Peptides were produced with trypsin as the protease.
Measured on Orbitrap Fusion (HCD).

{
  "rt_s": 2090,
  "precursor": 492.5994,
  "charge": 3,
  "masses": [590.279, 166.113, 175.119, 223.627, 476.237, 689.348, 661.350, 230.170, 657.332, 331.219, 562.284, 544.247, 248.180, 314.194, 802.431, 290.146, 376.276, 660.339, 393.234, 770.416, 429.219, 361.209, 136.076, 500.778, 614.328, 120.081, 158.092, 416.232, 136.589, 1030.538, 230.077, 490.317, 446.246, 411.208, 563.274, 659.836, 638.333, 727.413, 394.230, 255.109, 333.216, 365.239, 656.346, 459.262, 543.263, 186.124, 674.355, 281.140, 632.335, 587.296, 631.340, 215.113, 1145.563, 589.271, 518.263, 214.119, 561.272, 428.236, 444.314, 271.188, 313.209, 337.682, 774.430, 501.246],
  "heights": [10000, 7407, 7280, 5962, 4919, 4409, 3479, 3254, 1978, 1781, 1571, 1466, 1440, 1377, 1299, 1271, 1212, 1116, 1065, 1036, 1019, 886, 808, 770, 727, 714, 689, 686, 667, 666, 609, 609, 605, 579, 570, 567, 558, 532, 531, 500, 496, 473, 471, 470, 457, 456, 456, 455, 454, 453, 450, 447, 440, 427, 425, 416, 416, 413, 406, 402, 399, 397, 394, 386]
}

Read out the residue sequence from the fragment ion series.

The neutral mass of the precursor (m/z 492.5994, 3+) is 1474.776 Da.

We read the y series from the C-terminus, starting from water plus a proton (19.018):
y1 175.119: +156.101 = R
y2 331.219: +156.100 = R
y3 446.246: +115.027 = D
y4 561.272: +115.026 = D
y5 674.355: +113.083 = L/I
From the end of the y ladder to the whole peptide (MH+): 801.43 = a gap, not read here

The b ladder begins at 1.007 (a proton) and is read from the N-terminus:
b1 361.209: +360.202 = M with the terminal +229.16
b2 476.237: +115.028 = D
b3 590.279: +114.042 = N
b4 689.348: +99.069 = V
b5 802.431: +113.083 = L/I
b7 1030.538: +228.107 = a gap consistent with D + L/I, or E + V, or M + P
b8 1145.563: +115.025 = D
From the final b ion to the whole peptide (MH+ minus water): 312.21 = a mass that would fit R + R

Record: peptide [+229.1629]-MDNVLIDDRR, matched; mass 1474.777 Da, calculated. Caveat: nothing in these steps tells L from I.

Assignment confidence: 0.99
Assigned peaks: {"b3": 590.279, "y2^2+": 166.113, "y1": 175.119, "y3^2+": 223.627, "b2": 476.237, "b4": 689.348, "a4": 661.350, "cleaved tag": 230.170, "y5-NH3": 657.332, "y2": 331.219, "a3": 562.284, "y4-NH3": 544.247, "y2-NH3": 314.194, "b5": 802.431, "y6-NH3": 770.416, "y3-NH3": 429.219, "b1": 361.209, "y8^2+": 500.778, "y1-NH3": 158.092, "b7": 1030.538, "internal-DN": 230.077, "y3": 446.246, "a1": 333.216, "y5-H2O": 656.346, "y4-H2O": 543.263, "internal-NV-CO": 186.124, "y5": 674.355, "y4^2+": 281.140, "y3-NH3^2+": 215.113, "b8": 1145.563, "internal-NV": 214.119, "y4": 561.272, "y3-H2O": 428.236, "y2-H2O": 313.209, "y5^2+": 337.682}